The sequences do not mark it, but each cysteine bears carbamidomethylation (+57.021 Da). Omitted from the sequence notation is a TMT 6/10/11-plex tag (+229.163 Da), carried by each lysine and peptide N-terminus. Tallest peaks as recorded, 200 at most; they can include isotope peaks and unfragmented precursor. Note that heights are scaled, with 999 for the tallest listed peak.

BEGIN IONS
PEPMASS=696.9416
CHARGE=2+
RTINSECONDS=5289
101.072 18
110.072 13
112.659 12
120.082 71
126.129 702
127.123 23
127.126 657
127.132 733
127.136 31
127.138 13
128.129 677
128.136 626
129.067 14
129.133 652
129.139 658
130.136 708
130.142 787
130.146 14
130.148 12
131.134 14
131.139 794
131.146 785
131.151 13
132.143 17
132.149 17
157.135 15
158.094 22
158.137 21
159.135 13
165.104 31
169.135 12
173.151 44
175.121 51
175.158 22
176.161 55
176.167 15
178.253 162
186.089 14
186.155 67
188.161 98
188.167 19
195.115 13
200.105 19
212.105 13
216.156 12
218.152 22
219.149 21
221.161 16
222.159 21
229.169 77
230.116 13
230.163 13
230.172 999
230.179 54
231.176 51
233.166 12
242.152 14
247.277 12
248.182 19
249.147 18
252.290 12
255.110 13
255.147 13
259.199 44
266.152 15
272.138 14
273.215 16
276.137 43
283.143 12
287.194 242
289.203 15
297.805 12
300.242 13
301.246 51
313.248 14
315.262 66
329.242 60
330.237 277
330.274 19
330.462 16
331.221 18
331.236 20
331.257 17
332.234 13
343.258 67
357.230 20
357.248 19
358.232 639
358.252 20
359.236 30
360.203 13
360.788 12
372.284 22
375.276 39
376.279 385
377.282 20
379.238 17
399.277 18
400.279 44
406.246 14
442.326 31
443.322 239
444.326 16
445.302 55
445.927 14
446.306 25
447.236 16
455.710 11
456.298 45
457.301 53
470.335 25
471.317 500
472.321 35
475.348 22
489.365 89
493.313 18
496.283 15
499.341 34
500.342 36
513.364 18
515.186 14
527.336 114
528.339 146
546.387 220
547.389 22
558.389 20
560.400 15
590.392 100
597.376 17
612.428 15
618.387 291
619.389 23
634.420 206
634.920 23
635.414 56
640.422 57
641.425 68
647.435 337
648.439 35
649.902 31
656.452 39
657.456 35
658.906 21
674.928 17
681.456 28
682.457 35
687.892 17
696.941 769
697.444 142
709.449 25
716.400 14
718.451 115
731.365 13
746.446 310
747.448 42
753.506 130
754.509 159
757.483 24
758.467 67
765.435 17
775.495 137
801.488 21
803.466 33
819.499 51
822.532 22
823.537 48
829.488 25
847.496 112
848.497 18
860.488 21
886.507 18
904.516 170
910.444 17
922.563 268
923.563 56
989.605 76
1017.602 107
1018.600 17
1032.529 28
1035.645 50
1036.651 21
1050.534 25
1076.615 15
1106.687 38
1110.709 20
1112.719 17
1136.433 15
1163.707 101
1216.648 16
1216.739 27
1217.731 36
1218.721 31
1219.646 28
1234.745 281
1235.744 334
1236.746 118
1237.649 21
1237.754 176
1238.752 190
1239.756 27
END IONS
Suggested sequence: GAIFQTGLK - almost certain
Explained intensity: 75% | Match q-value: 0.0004 | Neutral mass: 1391.869 Da
Ions assigned:
| m/z | ion |
|---|---|
| 101.072 | imm(Q) |
| 120.082 | imm(F) |
| 126.129 | tag reporter |
| 127.123 | tag reporter |
| 127.126 | tag reporter |
| 127.132 | tag reporter |
| 127.136 | tag reporter |
| 127.138 | tag reporter |
| 128.129 | tag reporter |
| 128.136 | tag reporter |
| 129.133 | tag reporter |
| 129.139 | tag reporter |
| 130.136 | tag reporter |
| 130.142 | tag reporter |
| 130.146 | tag reporter |
| 130.148 | tag reporter |
| 131.134 | tag reporter |
| 131.139 | tag reporter |
| 131.146 | tag reporter |
| 131.151 | tag reporter |
| 132.143 | tag reporter isotope |
| 132.149 | tag reporter isotope |
| 212.105 | int. QT-H2O |
| 230.116 | int. QT |
| 230.172 | cleaved tag |
| 231.176 | cleaved tag isotope |
| 259.199 | a1 |
| 276.137 | int. FQ |
| 287.194 | b1 |
| 330.237 | a2 |
| 358.232 | b2 |
| 359.236 | b2 isotope |
| 376.279 | y1 |
| 377.282 | y1 isotope |
| 443.322 | a3 |
| 444.326 | a3 isotope |
| 471.317 | b3 |
| 472.321 | b3 isotope |
| 489.365 | y2 |
| 546.387 | y3 |
| 547.389 | y3 isotope |
| 590.392 | a4 |
| 618.387 | b4 |
| 619.389 | b4 isotope |
| 647.435 | y4 |
| 648.439 | y4 isotope |
| 696.941 | precursor++ |
| 697.444 | precursor++ isotope |
| 718.451 | a5 |
| 746.446 | b5 |
| 747.448 | b5 isotope |
| 757.483 | y5-H2O |
| 758.467 | y5-NH3 |
| 775.495 | y5 |
| 819.499 | a6 |
| 829.488 | b6-H2O |
| 847.496 | b6 |
| 848.497 | b6 isotope |
| 886.507 | b7-H2O |
| 904.516 | b7 |
| 922.563 | y6 |
| 923.563 | y6 isotope |
| 989.605 | a8 |
| 1017.602 | b8 |
| 1018.600 | b8 isotope |
| 1035.645 | y7 |
| 1036.651 | y7 isotope |
| 1106.687 | y8 |

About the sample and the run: Sample species: Desulfitobacterium hafniense DCB-2. Sample details: strain: DCB-2; material: cells; extract: OFF-Gel peptide fraction; fraction: 12. Enzyme used for proteolysis: trypsin. The fragmentation method was HCD, and the measurements were made on Orbitrap Fusion Lumos.